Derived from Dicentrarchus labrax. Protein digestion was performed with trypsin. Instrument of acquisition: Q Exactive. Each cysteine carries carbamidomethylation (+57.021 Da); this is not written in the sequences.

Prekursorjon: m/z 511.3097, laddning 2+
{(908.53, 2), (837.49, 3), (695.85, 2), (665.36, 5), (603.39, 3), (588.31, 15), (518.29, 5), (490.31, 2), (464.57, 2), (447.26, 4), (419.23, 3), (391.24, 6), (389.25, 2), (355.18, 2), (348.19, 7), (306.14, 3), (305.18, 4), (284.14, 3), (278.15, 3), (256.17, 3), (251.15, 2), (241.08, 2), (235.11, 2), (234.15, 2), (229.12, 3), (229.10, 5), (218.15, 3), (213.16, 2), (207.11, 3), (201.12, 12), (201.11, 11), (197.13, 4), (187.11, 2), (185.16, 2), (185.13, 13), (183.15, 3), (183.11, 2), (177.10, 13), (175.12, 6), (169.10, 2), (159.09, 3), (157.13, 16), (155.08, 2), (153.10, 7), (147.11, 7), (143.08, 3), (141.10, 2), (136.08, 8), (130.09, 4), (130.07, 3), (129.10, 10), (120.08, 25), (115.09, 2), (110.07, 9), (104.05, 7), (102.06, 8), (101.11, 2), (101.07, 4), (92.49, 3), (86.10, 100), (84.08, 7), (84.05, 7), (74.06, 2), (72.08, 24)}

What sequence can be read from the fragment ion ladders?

Converting the precursor at m/z 511.3097 (2+) to neutral mass gives 1020.605 Da.

From the C-terminus, the y series, with water plus one proton (19.018) as its origin:
y1 147.11: +128.09 = K
y2 278.15: +131.04 = M
y3 391.24: +113.09 = L/I
y4 490.31: +99.07 = V
y5 603.39: +113.08 = L/I
y7 837.49: +234.10 = maybe A + Y, or F + S, or H + P; order not shown
y8 908.53: +71.04 = A
Subtracting the last y ion from MH+: 113.08 = L/I

b ions: N-terminus first, starting mass one proton (1.007):
b2 185.13: +184.12 = maybe A + L/I; order not shown
b3 256.17: +71.04 = A
b4 419.23: +163.06 = Y

Matched to IAAYLVLMK, 1020.604 Da calc. Note that the steps do not separate L from I.

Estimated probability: 0.99
Fragment assignments: 147.11 -> y_1, 278.15 -> y_2, 391.24 -> y_3, 490.31 -> y_4, 603.39 -> y_5, 837.49 -> y_7, 908.53 -> y_8, 185.13 -> b_2, 256.17 -> b_3, 419.23 -> b_4, 129.10 -> y_1-H2O, 130.09 -> y_1-NH3, 157.13 -> a_2, 115.09 -> AA-CO internal, 143.08 -> AA internal, 185.16 -> LV-CO internal, 207.11 -> AY-CO internal, 213.16 -> LV internal, 235.11 -> AY internal, 306.14 -> AAY internal, 348.19 -> AYL internal, 447.26 -> AYLV internal, 72.08 -> immonium V, 84.08 -> immonium K-NH3, 86.10 -> immonium L/I, 101.11 -> immonium K, 104.05 -> immonium M, 136.08 -> immonium Y